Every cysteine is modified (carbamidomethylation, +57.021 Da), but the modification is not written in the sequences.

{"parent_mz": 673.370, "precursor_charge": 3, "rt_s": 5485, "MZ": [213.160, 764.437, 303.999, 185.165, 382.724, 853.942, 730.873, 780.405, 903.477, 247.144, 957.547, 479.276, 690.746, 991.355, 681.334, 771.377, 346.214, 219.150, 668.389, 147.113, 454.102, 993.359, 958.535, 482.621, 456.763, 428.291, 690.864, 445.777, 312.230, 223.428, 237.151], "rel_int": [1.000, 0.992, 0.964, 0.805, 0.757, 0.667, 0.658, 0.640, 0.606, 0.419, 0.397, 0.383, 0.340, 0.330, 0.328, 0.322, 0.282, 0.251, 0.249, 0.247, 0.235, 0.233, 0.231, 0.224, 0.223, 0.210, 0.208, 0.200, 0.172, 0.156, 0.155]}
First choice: VLVFVVDSSDPERFPLAK
ID confidence: probable
Modified residues: none | Elemental formula: C94H148N22O27 | Calculated mass: 2017.0884 Da | Intensity explained: 55% | Bond coverage: 8 of 17 | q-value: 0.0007 | From protein: ADP-ribosylation factor-like protein 9 (arl9, Q0P495) | Protein positions: 144-161 | Organism: Danio rerio | Observed mass: 2017.088 Da | Order taken from the database: V1-L2, D7-D10, P11-F14, P15-A17
Identified fragments: 147.11 [y1], 185.17 [a2], 213.16 [b2], 219.15 [internal-VF-CO], 247.14 [internal-VF], 312.23 [b3], 346.21 [internal-VFV], 428.29 [y4], 479.28 [y8²⁺], 681.33 [y12²⁺], 730.87 [y13²⁺], 780.41 [y14²⁺], 853.94 [y15²⁺], 903.48 [y16²⁺], 957.55 [y8]

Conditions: Biological source: Danio rerio. Experimental condition: material: photoreceptor outer segments (retina); genotype: wild type sibling; time: adult, 5 months; extract: sucrose gradient enriched outer segments. Digestion: trypsin. Tandem mass spectra were obtained on Q Exactive HF by means of HCD fragmentation.